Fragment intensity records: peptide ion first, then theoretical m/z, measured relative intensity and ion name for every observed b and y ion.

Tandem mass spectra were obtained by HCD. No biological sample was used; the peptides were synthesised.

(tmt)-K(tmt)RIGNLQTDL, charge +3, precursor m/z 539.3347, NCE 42
132.102 55 y1
247.129 40 y2
294.218 2 b1++
348.177 3 y3
372.268 21 b2++
428.810 2 b3++
457.321 8 b4++
514.342 100 b5++
570.885 53 b6++
587.428 2 b1
634.914 44 b7++
685.438 6 b8++
742.951 24 b9++
1027.678 2 b5

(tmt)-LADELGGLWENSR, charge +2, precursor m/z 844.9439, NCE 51
175.119 52 y1
262.151 14 y2
343.254 55 b1
376.194 19 y3
414.291 23 b2
505.237 5 y4
529.318 100 b3
658.361 54 b4
691.316 3 y5
771.445 11 b5
804.400 1 y6
828.466 18 b6
885.488 19 b7
918.443 2 y8
998.572 1 b8
1031.527 2 y9
1160.569 1 y10

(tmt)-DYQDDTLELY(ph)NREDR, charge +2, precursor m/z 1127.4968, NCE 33
175.119 93 y1
290.146 18 y2
345.197 76 b1
419.188 11 y3
508.260 24 b2
575.290 3 y4
636.319 21 b3
689.333 5 y5
694.814 5 y10++
751.346 93 b4
866.373 100 b5
932.362 8 y6
955.402 51 y14++
967.421 14 b6
982.927 6 b13++
1040.441 66 b14++
1045.446 14 y7
1080.505 15 b7
1174.489 8 y8
1209.547 23 b8
1287.573 5 y9
1322.631 9 b9
1388.621 28 y10
1503.648 18 y11
1565.661 4 b10
1618.674 4 y12
1909.796 5 y14

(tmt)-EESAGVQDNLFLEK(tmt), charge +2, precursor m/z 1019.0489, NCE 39
359.213 54 b1
376.276 100 y1
488.255 64 b2
505.318 61 y2
575.287 55 b3
646.325 42 b4
703.346 93 b5
765.471 50 y4
775.425 7 y12++
802.414 56 b6
878.555 16 y5
930.473 23 b7
992.598 38 y6
1045.500 61 b8
1107.625 14 y7
1159.543 39 b9
1235.683 16 y8
1272.627 27 b10
1391.773 17 y10
1419.695 12 b11
1462.810 6 y11
1532.779 7 b12
1661.822 6 b13
1678.885 3 y13

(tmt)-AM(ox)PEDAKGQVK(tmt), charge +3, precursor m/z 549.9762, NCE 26
376.276 63 y1
394.763 23 y5++
430.282 64 y6++
448.243 20 b2
475.344 35 y2
487.795 7 y7++
523.263 8 b8++
545.295 32 b3
587.292 8 b9++
603.403 19 y3
636.826 10 b10++
660.424 100 y4
674.338 10 b4
789.365 44 b5
860.402 39 b6

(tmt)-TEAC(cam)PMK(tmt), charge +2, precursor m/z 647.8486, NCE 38
331.218 29 b1
376.276 34 y1
460.260 52 b2
507.316 11 y2
531.298 32 b3
604.369 100 y3
691.328 47 b4
764.400 22 y4
835.437 27 y5
919.422 9 b6
964.479 11 y6